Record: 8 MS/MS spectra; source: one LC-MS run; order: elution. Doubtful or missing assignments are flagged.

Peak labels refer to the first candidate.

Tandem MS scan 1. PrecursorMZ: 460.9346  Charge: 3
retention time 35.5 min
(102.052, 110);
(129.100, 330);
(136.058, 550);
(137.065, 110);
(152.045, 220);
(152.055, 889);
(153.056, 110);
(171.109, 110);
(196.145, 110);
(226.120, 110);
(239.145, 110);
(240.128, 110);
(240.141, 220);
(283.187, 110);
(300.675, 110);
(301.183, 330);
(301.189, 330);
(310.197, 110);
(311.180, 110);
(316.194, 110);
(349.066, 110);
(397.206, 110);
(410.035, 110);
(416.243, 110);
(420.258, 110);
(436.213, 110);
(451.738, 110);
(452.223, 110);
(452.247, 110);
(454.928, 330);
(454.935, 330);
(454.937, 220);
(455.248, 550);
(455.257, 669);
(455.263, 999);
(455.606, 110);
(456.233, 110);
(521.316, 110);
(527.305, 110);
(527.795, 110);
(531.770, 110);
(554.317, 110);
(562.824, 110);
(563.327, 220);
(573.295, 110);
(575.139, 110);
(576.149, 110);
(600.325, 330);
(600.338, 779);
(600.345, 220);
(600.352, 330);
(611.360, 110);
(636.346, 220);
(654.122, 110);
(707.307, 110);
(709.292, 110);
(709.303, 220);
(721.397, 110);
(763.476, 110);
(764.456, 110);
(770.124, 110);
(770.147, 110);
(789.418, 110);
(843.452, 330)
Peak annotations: y(3) = 301.189 | y(6) = 600.338 | y(6)++ = 300.675 | y(8) = 843.452 | y(10)++ = 527.305 | y(11)++ = 562.824 | y(11)-NH3++ = 554.317 | b(5)-NH3 = 521.316 | b(6)-NH3 = 636.346 | parent-H2O+++ = 454.928 | parent-NH3+++ = 455.257
Shortlist:
1) QKAPLDKPTTPGK [fairly confident, 90%]

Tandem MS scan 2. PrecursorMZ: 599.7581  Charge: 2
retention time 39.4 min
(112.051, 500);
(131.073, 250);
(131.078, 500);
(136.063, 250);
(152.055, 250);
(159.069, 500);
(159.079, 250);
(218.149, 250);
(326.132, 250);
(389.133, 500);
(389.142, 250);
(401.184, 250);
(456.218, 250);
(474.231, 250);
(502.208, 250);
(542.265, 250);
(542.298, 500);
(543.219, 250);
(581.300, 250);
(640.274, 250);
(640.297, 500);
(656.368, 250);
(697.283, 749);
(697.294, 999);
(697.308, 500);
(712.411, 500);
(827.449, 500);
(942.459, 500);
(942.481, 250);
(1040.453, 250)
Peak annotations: y(2) = 218.149 | y(5) = 543.219 | y(6) = 640.274 | y(7) = 697.294 | b(2) = 159.079 | b(4) = 389.133 | b(5) = 502.208 | y(6)-H3PO4 = 542.298 | y(8)-H3PO4 = 712.411 | y(10)-H3PO4 = 942.459
Shortlist:
1) SADDLGPSAS[Phospho]AK [leaning, 75%]
2) SADDLGPS[Phospho]ASAK [doubtful, 25%]
Localization is not certain.

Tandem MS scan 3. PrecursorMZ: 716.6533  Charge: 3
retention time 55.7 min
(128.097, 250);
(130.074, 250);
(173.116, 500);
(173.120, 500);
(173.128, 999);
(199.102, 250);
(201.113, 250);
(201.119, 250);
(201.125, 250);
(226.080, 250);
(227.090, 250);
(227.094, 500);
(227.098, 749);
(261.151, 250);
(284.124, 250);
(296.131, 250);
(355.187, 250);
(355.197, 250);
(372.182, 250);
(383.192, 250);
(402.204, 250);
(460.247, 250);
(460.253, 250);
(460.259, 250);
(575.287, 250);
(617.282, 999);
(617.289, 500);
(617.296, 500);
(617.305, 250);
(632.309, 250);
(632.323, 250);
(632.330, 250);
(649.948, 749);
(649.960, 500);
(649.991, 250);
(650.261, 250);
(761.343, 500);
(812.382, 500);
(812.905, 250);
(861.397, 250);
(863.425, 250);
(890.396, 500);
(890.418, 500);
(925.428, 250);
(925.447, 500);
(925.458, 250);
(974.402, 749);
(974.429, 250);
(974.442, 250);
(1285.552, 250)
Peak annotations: y(3) = 261.151 | y(5) = 460.253 | y(6) = 575.287 | y(7) = 632.309 | y(8) = 761.343 | y(9) = 890.396 | y(12) = 1285.552 | y(18)++ = 974.402 | b(2) = 201.125 | y(4)-NH3 = 372.182 | y(16)-H3PO4++ = 812.382 | y(18)-H3PO4++ = 925.428 | a(2) = 173.128 | PEG internal = 284.124
Shortlist:
1) SIPEGVLS[Phospho]HEEEEGDAQGGK [fairly confident, 90%]

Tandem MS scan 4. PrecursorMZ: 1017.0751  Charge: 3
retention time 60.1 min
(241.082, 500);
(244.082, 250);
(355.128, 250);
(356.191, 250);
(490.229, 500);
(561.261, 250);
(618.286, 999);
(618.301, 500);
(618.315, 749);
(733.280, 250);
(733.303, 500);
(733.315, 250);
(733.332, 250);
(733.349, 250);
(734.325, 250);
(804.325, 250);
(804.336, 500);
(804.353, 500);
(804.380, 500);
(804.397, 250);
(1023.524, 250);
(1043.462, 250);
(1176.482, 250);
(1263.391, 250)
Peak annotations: y(4) = 490.229 | y(5) = 561.261 | y(6) = 618.286 | y(7) = 733.315 | y(8) = 804.353 | y(11) = 1176.482
Shortlist:
1) LGLGQEQDAESDY[Phospho]EEEDEQADGAEEGR [doubtful, 30%]
2) LGLGQEQDAES[Phospho]DYEEEDEQADGAEEGR [doubtful, 30%]
Localization is not certain.

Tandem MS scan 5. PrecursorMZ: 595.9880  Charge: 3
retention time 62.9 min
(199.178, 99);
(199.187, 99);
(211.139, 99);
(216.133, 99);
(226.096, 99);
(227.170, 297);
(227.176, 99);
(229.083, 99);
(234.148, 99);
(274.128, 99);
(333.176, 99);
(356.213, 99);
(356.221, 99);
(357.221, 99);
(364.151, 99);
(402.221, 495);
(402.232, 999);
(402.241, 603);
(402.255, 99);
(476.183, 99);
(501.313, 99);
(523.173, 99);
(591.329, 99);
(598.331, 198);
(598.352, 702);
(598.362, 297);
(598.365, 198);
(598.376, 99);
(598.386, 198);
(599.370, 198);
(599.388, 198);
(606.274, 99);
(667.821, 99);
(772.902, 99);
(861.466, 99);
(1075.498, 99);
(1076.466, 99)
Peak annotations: y(2) = 234.148 | y(4) = 402.232 | y(5) = 501.313 | y(6) = 598.352 | b(2) = 227.176 | b(3) = 356.221 | b(9) = 1075.498 | y(2)-H2O = 216.133 | a(2) = 199.178 | EYA internal = 364.151
Shortlist:
1) LIEYAEQNNIPVPASK [fairly confident, 90%]

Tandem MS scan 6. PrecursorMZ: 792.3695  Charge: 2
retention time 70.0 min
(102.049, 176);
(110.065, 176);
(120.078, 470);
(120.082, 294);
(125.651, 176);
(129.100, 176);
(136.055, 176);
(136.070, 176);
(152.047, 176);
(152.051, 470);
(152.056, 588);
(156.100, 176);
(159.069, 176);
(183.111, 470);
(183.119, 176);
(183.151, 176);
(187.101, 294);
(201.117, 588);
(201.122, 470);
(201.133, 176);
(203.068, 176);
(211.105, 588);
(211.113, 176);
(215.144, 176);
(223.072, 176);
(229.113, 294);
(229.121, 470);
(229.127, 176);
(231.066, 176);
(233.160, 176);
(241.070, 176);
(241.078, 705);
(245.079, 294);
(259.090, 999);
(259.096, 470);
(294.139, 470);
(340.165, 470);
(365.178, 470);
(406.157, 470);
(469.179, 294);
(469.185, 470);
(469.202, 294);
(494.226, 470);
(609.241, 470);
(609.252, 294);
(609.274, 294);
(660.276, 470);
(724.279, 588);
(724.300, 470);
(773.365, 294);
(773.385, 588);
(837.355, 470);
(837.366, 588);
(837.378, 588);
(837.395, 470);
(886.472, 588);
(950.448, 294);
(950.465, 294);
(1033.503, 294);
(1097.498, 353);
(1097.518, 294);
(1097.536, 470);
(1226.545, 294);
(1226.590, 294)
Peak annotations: y(3) = 365.178 | y(4) = 494.226 | y(5) = 609.252 | y(6) = 724.279 | y(7) = 837.366 | y(8) = 950.448 | y(9) = 1097.518 | y(10) = 1226.545 | b(2) = 229.121 | y(1)-H2O = 129.100 | y(7)-CH4SO = 773.365 | b(2)-H2O = 211.105 | b(4)-H2O = 469.185 | a(2) = 201.122 | EEF internal = 406.157 | imm. F = 120.082
Shortlist:
1) EVEEFLLDDEAM[Oxidation]K [confident, 99%]

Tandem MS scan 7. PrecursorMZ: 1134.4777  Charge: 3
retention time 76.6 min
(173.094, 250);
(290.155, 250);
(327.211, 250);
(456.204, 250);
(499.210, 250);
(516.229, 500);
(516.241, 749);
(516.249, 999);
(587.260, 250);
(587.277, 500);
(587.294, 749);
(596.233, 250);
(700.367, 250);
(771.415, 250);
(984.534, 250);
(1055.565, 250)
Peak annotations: y(4) = 516.241 | y(5) = 587.277 | y(6) = 700.367 | y(7) = 771.415 | y(10) = 984.534 | y(11) = 1055.565 | b(2) = 173.094 | y(4)-NH3 = 499.210
Shortlist:
1) TAAGSDDDEDEEDEAGGTAET[Phospho]AEAAAAALAPEDR [doubtful, 30%]
2) TAAGS[Phospho]DDDEDEEDEAGGTAETAEAAAAALAPEDR [doubtful, 20%]
3) TAAGSDDDEDEEDEAGGT[Phospho]AETAEAAAAALAPEDR [doubtful, 10%]
Localization is not certain.

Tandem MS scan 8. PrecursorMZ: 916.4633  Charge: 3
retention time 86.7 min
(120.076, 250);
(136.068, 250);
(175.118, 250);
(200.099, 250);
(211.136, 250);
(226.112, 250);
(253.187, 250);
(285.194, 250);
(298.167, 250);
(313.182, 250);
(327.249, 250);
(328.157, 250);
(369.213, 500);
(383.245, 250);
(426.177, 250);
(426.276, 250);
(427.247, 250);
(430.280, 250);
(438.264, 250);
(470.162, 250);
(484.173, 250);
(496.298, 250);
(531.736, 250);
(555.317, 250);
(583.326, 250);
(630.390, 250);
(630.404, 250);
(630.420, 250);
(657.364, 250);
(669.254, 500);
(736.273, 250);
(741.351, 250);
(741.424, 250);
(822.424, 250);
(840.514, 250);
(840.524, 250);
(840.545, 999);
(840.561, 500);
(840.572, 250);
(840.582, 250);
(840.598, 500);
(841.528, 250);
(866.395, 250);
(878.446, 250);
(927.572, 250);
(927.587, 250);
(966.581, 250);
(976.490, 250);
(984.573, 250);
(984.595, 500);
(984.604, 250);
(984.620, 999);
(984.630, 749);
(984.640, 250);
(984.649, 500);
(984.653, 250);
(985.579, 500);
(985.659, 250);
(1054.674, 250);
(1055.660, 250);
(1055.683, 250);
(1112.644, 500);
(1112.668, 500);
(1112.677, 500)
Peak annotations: y(1) = 175.118 | y(4) = 430.280 | y(6) = 630.390 | y(8) = 840.524 | y(9) = 927.572 | y(10) = 984.573 | y(12) = 1112.644 | y(21)++ = 878.446 | b(3) = 200.099 | b(4) = 313.182 | b(5) = 426.276 | y(10)-H2O = 966.581 | y(13)-H2O++ = 583.326
Shortlist:
1) GAALLS[Phospho]EVGGGDSGGGAGAAGAGSPISLALAR [fairly confident, 85%]
2) GAALLSEVGGGDS[Phospho]GGGAGAAGAGSPISLALAR [doubtful, 5%]
Localization is not certain.

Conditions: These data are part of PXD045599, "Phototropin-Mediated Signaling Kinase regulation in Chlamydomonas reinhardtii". Sample: Chlamydomonas reinhardtii. The enzyme used for digestion was trypsin. Source instrument: TripleTOF 5600.